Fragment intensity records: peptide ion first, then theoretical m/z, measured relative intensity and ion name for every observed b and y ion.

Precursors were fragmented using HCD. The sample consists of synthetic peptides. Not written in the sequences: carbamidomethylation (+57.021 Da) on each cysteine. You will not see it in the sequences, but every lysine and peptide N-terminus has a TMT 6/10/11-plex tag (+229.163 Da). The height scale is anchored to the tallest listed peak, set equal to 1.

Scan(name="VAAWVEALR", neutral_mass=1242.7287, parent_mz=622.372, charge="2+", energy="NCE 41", x=[175.119,288.203,329.239,359.240,400.276,471.313,488.283,587.351,657.392,756.461,773.430,844.468,885.503,915.505,956.540], rel=[1.00,0.10,0.44,0.51,0.37,0.77,0.08,0.10,0.93,0.42,0.15,0.19,0.46,0.52,0.16], ann=["y1","y2","b1","y3","b2","b3","y4","y5","b4","b5","y6","y7","b6","y8","b7"])

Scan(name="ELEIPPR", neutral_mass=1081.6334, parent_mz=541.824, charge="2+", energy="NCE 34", x=[175.119,272.172,359.213,369.224,472.297,482.309,601.339,611.351,714.424,724.435,811.476], rel=[0.41,0.07,0.20,0.30,0.11,0.45,1.00,0.07,0.84,0.20,0.07], ann=["y1","y2","b1","y3","b2","y4","b3","y5","b4","y6","b5"])

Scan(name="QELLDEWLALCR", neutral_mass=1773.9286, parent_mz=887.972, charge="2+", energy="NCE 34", x=[175.119,335.150,358.229,448.234,487.271,519.271,600.355,632.355,713.440,818.434,828.466,947.477,957.509,1062.504,1143.588,1175.588,1256.672,1288.672,1327.710,1417.714,1440.794,1600.824], rel=[0.36,0.12,0.47,0.10,0.64,0.18,0.40,0.10,0.27,0.39,0.84,1.00,0.80,0.29,0.42,0.33,0.27,0.37,0.24,0.37,0.07,0.13], ann=["y1","y2","b1","y3","b2","y4","b3","y5","b4","y6","b5","y7","b6","y8","b7","y9","b8","y10","b9","y11","b10","b11"])

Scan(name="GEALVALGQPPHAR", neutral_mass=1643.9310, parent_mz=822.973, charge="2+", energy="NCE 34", x=[175.119,246.156,287.192,416.234,487.271,577.320,600.355,699.424,762.401,770.461,875.485,883.545,940.567,946.522,1045.590,1068.625,1158.674,1229.711], rel=[0.44,0.22,0.22,0.56,0.67,0.78,1.00,0.89,0.44,0.67,0.33,0.33,0.22,0.78,0.56,0.67,0.22,0.33], ann=["y1","y2","b1","b2","b3","y5","b4","b5","y7","b6","y8","b7","b8","y9","y10","b9","y11","y12"])

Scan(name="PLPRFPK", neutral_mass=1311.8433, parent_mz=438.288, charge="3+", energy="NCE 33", x=[237.168,310.702,327.223,347.234,376.276,388.753,420.768,437.279,440.307,469.295,473.328,493.821,620.397,873.551], rel=[0.38,0.06,0.02,0.69,0.38,0.02,0.09,0.16,0.64,0.04,1.00,0.05,0.22,0.01], ann=["y2(2+)","y3(2+)","b1","b4(2+)","y1","y4(2+)","b5(2+)","y5(2+)","b2","b6(2+)","y2","y6(2+)","y3","y5"])

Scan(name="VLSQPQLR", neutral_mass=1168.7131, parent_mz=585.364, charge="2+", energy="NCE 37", x=[175.119,288.203,329.239,442.323,513.314,529.355,641.373,657.413,728.405,754.466,841.489,882.525], rel=[0.82,0.06,0.36,0.27,0.28,0.34,0.06,1.00,0.37,0.05,0.74,0.29], ann=["y1","y2","b1","b2","y4","b3","y5","b4","y6","b5","y7","b6"])

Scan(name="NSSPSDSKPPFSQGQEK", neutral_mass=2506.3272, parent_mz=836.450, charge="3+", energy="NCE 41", x=[344.213,376.276,431.245,505.318,518.277,575.309,615.330,623.835,631.343,633.377,679.869,690.398,702.362,728.396,801.930,817.389,845.980,904.421,905.489,909.475,1052.557,1149.610,1246.663,1261.679], rel=[0.78,0.79,0.71,0.42,0.80,0.05,0.06,0.23,0.46,0.18,0.09,0.60,0.11,0.03,0.03,1.00,0.09,0.25,0.47,0.03,0.14,0.34,0.61,0.07], ann=["b1","y1","b2","y2","b3","y8(2+)","b4","y9(2+)","b8(2+)","y3","b9(2+)","y4","b5","b10(2+)","b11(2+)","b6","y11(2+)","b7","y6","b13(2+)","y7","y8","y9","b8"])